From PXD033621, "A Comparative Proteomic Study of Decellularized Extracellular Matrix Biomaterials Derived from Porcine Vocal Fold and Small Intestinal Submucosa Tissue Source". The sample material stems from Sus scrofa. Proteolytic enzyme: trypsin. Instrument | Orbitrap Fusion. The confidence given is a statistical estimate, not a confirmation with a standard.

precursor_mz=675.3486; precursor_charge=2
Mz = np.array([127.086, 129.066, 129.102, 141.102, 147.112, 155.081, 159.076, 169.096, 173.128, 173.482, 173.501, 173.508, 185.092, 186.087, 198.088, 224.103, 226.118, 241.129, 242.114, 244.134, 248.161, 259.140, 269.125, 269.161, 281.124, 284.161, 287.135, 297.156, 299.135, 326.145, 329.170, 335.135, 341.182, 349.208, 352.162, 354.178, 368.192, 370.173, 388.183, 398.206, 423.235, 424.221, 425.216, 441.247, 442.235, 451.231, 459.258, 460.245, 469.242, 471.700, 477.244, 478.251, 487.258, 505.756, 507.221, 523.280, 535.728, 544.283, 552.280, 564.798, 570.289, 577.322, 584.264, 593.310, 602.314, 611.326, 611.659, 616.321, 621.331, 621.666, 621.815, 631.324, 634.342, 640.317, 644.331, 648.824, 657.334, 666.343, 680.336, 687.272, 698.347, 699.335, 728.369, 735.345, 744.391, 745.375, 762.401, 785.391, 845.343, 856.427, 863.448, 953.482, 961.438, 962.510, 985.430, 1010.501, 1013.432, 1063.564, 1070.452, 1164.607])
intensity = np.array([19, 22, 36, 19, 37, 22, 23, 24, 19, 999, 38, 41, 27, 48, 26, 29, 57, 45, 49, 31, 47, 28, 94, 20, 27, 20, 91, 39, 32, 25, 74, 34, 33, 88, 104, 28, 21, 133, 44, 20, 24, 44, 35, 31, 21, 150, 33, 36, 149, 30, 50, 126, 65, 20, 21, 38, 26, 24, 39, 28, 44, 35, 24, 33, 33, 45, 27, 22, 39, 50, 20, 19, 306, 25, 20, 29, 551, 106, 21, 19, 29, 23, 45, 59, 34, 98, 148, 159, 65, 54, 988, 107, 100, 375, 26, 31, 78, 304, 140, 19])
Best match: AGGTTVTQGVETTK
Probability correct: 99%
PTMs: none
Formula: C55H96N16O23
Error: -0.6 ppm
Bond coverage: 12 of 13
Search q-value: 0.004
Residues whose order the peaks leave open: A1-G2
Peaks accounted for: b2 at 129.066, y1-H2O at 129.102, y1 at 147.112, int(GT) at 159.076, b3 at 186.087, y2 at 248.161, a4 at 259.140, b4-H2O at 269.125, b4 at 287.135, y3 at 349.208, b5-H2O at 370.173, b5 at 388.183, a6 at 459.258, y4-H2O at 460.245, b6-H2O at 469.242, y4 at 478.251, b6 at 487.258, y10-H2O++ at 523.280, b7-H2O at 570.289, y5 at 577.322, y12-H2O++ at 602.314, y12++ at 611.326, y13-NH3++ at 631.324, y6 at 634.342, prec-H2O++ at 666.343, b8-H2O at 698.347, b8-NH3 at 699.335, y7-H2O at 744.391, y7-NH3 at 745.375, y7 at 762.401, y8 at 863.448, y9 at 962.510, y10 at 1063.564, y11 at 1164.607